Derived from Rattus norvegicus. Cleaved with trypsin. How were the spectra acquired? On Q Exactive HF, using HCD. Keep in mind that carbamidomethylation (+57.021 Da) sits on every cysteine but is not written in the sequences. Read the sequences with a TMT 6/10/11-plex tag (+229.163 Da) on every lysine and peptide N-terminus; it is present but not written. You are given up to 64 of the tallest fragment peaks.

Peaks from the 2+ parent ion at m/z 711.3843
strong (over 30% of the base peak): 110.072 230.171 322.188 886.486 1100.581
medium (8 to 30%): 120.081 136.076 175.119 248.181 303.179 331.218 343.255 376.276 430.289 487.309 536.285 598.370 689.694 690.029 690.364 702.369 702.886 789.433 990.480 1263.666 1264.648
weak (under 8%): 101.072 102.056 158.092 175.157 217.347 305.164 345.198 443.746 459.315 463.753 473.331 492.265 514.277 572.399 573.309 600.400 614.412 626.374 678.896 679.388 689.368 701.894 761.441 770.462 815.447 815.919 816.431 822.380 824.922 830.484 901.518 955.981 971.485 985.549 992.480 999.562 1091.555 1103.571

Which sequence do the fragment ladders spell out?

The precursor ion (m/z 711.3843, charge 2+) has a neutral mass of 1420.754 Da.

In the y series, reading runs from the C-terminus and begins at water plus a proton (19.018):
y1 175.119: +156.101 = R
y2 322.188: +147.069 = F
y4 536.285: +214.097 = a gap that may be D + V (this step gives no order)
y 822.380: +286.095 = an unassigned stretch
y 992.480: +170.100 = a gap that may be A + V, or G + L/I (this step gives no order)
y 1091.555: +99.075 = V
Last y -> MH+ (whole peptide): 330.21 = T with the terminal +229.16

b series, read from the N-terminus, beginning at a proton (1.007):
b1 331.218: +330.211 = T with the terminal +229.16
b2 430.289: +99.071 = V
b3 487.309: +57.020 = G
b4 600.400: +113.091 = L/I
b 886.486: +286.086 = an unassigned stretch
b 985.549: +99.063 = V
b 1100.581: +115.032 = D
From the last b ion up to MH+ less water: 303.17 = a gap that may be F + R (this step gives no order)

The steps fix TVGL(286.086 Da)VDFR, where a mass stands for residues that they leave open. L stands for leucine or isoleucine, which have the same mass.

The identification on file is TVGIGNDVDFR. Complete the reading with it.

286.086 = GND (calculated 286.091)
Calculated mass 1420.751 Da; observed 1420.754 Da.

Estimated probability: 99%
Explained peaks: 175.119 [y1 +R]; 322.188 [y2 +F]; 536.285 [y4 +VD]; 822.380 [y7 +GND]; 992.480 [y9 +GI]; 1091.555 [y10 +V]; 331.218 [b1 +T]; 430.289 [b2 +V]; 487.309 [b3 +G]; 600.400 [b4 +I]; 886.486 [b7 +GND]; 985.549 [b8 +V]; 1100.581 [b9 +D]; 158.092 [y1-NH3]; 305.164 [y2-NH3]; 459.315 [a3]; 572.399 [a4]; 120.081 [imm. F]; 230.171 [whole tag]